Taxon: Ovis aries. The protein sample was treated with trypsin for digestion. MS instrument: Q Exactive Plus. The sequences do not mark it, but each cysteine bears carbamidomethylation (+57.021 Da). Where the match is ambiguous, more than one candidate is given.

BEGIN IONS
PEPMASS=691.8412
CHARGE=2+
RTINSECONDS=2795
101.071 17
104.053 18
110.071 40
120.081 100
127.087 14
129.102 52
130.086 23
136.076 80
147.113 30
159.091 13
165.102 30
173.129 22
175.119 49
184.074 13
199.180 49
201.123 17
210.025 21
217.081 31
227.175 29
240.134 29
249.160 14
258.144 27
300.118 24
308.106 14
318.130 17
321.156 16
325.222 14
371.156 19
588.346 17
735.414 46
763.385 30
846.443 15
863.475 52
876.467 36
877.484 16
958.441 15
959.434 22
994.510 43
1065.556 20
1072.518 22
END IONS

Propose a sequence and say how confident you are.
TDTAMQFNSLVR
Probability correct: 99%
Runners-up: -

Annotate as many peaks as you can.
ion	m/z
Q immonium	101.071
M immonium	104.053
F immonium	120.081
y1	175.119
b2	217.081
b3-H2O	300.118
b3	318.130
b4-H2O	371.156
y5	588.346
y6	735.414
y7-NH3	846.443
y7	863.475
y8	994.510
y9	1065.556

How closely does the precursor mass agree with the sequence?
That is an error of +1.3 ppm, since the calculated m/z is 691.8403.

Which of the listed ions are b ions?
b2 and b3.

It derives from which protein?
Serine protease 54 (PRSS54, A0AC11E1F6), residues 124 to 135.